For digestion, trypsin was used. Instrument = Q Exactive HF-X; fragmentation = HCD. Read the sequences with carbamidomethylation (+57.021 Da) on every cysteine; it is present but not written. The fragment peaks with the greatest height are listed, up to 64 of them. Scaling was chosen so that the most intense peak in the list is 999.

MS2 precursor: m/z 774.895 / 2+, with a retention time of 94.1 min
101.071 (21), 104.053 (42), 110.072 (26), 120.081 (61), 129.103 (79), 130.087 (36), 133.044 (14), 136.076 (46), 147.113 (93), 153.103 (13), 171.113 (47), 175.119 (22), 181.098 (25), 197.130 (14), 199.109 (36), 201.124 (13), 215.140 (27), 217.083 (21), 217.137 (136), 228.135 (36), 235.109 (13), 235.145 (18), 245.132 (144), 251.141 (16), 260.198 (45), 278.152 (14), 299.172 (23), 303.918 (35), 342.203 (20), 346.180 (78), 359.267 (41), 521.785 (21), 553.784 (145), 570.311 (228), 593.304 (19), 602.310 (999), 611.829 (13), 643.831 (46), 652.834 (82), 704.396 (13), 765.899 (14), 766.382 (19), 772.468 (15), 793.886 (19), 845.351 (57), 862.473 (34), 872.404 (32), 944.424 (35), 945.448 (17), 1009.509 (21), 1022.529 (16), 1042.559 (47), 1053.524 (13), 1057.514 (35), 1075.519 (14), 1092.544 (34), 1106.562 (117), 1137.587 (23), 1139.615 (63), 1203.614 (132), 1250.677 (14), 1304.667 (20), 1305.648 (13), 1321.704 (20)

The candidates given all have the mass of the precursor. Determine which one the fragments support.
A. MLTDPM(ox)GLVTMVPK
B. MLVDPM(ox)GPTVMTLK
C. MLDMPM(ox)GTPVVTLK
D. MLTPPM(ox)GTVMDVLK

Best fit: D
A count of matched b and y ions gives 9 for A, 6 for B, 5 for C and 13 for D.

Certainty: secure
Assignments:
imm(M)	104.05
y1-H2O	129.10
y1-NH3	130.09
y1	147.11
int. TP-CO	171.11
int. TP-H2O	181.10
int. LT-H2O	197.13
int. TP	199.11
int. TV	201.12
int. LT	215.14
a2	217.14
b2	245.13
y2	260.20
b3	346.18
y3	359.27
y10-CH4SO^2+	521.79
y10^2+	553.78
y11-CH4SO^2+	570.31
y11-H2O^2+	593.30
y11^2+	602.31
y12-H2O^2+	643.83
y12^2+	652.83
prec-H2O^2+	765.90
prec-NH3^2+	766.38
y8	862.47
y9	1009.51
y10-CH4SO	1042.56
y10	1106.56
y11-CH4SO	1139.62
y11	1203.61
y12	1304.67